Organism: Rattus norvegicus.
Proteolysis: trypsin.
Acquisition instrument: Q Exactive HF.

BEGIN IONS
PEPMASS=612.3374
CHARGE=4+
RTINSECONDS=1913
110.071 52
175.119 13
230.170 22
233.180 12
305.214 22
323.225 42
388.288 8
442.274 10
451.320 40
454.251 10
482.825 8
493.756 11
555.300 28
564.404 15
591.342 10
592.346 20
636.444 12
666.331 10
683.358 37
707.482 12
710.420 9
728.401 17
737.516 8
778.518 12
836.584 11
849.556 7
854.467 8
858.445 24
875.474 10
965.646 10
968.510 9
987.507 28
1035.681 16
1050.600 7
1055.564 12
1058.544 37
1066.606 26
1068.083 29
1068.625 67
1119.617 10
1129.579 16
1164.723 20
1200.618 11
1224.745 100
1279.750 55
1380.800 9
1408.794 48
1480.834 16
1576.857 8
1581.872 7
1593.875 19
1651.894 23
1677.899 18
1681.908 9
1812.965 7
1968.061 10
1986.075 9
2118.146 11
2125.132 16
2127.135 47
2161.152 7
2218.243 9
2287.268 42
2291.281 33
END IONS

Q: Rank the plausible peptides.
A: [TMTpro]-K[TMTpro]VQAEDEANGLQTAHAR
Est. probability: 0.99

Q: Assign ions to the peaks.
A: 175.119 [y1] | 454.251 [y4] | 555.300 [y5] | 683.358 [y6] | 737.516 [b1] | 836.584 [b2] | 482.825 [b3^2+] | 1035.681 [b4] | 1164.723 [b5] | 1279.750 [b6] | 1408.794 [b7] | 1593.875 [b9] | 666.331 [y6-NH3] | 1576.857 [b9-NH3] | 1380.800 [a7] | 110.071 [imm H] | 305.214 [cleaved tag]

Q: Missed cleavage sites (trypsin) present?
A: 1, namely after K1.